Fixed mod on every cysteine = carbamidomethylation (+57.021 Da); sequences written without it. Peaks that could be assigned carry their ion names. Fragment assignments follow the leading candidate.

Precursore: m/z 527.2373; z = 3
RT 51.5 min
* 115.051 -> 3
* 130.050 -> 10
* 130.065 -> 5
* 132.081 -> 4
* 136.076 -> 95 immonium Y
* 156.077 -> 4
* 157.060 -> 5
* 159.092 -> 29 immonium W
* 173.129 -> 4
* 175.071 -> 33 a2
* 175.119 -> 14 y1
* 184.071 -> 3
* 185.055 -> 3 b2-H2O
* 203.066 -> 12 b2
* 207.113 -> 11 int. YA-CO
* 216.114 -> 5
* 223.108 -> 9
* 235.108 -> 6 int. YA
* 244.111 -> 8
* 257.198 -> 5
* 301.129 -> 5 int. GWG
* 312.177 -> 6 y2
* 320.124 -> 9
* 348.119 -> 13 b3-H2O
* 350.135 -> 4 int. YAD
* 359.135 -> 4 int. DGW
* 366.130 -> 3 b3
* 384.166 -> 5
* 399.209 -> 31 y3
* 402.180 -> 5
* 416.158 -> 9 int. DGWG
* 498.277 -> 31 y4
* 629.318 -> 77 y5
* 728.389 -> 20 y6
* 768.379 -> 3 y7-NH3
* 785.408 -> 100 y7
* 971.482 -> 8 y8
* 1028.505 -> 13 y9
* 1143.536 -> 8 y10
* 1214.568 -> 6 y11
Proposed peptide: DSYADGWGVMVSHR (99%)
Modified residues: none
Molecular formula: C68H98N20O22S
Calculated mass: 1578.6885 Da
Mass error: +1.0 ppm
Explained intensity: 87%
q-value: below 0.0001
Measured neutral mass: 1578.690 Da

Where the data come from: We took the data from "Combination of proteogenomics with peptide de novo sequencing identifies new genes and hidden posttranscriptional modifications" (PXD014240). The analysed material came from Sordaria macrospora. Conditions of this sample: strain: R19027 (wild type); genotype: wild type; genome: PRJNA391581; material: mycelium; time: 7 days; medium: BMM liquid medium; method: trypsin digestion, pH 8. Digestion: trypsin.